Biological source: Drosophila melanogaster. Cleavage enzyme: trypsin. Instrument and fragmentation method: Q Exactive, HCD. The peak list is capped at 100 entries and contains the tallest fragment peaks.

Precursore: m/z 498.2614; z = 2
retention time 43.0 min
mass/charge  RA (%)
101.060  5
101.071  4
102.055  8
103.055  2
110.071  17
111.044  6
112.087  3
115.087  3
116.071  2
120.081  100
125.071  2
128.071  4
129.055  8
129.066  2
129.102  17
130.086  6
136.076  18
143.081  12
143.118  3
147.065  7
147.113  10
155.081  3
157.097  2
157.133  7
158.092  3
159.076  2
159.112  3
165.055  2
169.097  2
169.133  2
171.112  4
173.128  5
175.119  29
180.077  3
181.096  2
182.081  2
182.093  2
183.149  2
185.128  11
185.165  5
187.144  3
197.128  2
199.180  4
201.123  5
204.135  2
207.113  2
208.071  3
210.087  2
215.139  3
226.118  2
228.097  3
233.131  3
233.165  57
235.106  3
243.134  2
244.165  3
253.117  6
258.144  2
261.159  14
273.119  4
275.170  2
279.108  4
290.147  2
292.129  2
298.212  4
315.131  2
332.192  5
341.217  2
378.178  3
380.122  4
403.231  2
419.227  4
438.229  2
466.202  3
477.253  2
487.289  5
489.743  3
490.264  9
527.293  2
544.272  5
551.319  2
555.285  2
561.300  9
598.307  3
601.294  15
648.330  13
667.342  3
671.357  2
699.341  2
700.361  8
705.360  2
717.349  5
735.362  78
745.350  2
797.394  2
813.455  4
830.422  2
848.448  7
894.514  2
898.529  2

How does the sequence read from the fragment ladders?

With a charge of 2+, the precursor at m/z 498.2614 amounts to 994.508 Da as a neutral molecule.

y ladder (C-terminus first), start = water + proton (19.018):
y1 175.119: +156.101 = R
y2 290.147: +115.028 = D
y3 403.231: +113.084 = L/I
y4 490.264: +87.033 = S
y5 561.300: +71.036 = A
y6 648.330: +87.030 = S
y7 735.362: +87.032 = S
y8 848.448: +113.086 = L/I
End of the y ladder to MH+: 147.07 = F

Sequence matched: FLSSASLDR (theoretical mass 994.508 Da). Telling L from I takes more than these masses.

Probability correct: 0.99
Peak assignments: [(120.081, "imm. F"), (735.362, "y7"), (233.165, "a2"), (175.119, "y1"), (261.159, "b2"), (648.330, "y6"), (561.300, "y5"), (490.264, "y4"), (848.448, "y8"), (717.349, "y7-H2O"), (173.128, "internal LS-CO"), (201.123, "internal LS"), (544.272, "y5-NH3"), (273.119, "y2-NH3"), (158.092, "y1-NH3"), (489.743, "precursor-NH3++"), (112.087, "imm. R-NH3"), (159.076, "internal SA"), (403.231, "y3"), (290.147, "y2")]